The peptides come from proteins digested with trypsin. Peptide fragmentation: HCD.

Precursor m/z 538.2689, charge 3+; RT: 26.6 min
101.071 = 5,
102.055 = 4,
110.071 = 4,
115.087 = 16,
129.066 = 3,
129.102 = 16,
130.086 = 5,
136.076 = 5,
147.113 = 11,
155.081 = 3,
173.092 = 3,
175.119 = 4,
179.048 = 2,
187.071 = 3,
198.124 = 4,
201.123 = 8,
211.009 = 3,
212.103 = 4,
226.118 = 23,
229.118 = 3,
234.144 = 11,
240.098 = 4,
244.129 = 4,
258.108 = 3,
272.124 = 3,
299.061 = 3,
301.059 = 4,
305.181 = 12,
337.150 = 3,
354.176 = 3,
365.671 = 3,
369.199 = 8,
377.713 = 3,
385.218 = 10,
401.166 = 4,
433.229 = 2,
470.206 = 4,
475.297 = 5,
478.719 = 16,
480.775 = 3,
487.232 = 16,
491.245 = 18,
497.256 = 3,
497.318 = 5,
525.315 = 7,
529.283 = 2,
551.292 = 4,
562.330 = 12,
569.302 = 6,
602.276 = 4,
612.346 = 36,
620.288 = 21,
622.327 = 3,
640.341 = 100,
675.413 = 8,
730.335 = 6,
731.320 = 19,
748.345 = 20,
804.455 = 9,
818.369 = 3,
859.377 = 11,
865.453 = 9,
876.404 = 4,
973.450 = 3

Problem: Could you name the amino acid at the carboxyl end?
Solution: K (lysine).

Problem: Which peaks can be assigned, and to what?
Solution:
m/z 147.113: y1
m/z 234.144: y2
m/z 305.181: y3
m/z 491.245: y5
m/z 620.288: y6
m/z 748.345: y7
m/z 876.404: y8
m/z 973.450: y9
m/z 487.232: y9^2+
m/z 229.118: b2
m/z 385.218: b3
m/z 569.302: b5
m/z 640.341: b6
m/z 369.199: b7^2+
m/z 865.453: b8
m/z 433.229: b8^2+
m/z 497.256: b9^2+
m/z 129.102: y1-18
m/z 130.086: y1-17
m/z 602.276: y6-18
m/z 730.335: y7-18
m/z 731.320: y7-17
m/z 365.671: y7-18^2+
m/z 859.377: y8-17
m/z 478.719: y9-17^2+
m/z 551.292: b5-18
m/z 622.327: b6-18
m/z 201.123: a2
m/z 612.346: a6
m/z 187.071: int. EG
m/z 198.124: int. PQ-28
m/z 226.118: int. PQ
m/z 240.098: int. QE-18
m/z 258.108: int. QE
m/z 354.176: int. PQQ
m/z 101.071: imm Q
m/z 102.055: imm E

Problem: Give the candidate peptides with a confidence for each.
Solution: DLRPSAPQQEGEASK - 99%

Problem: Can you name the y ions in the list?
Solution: y1, y2, y3, y5, y6, y7, y8 and y9.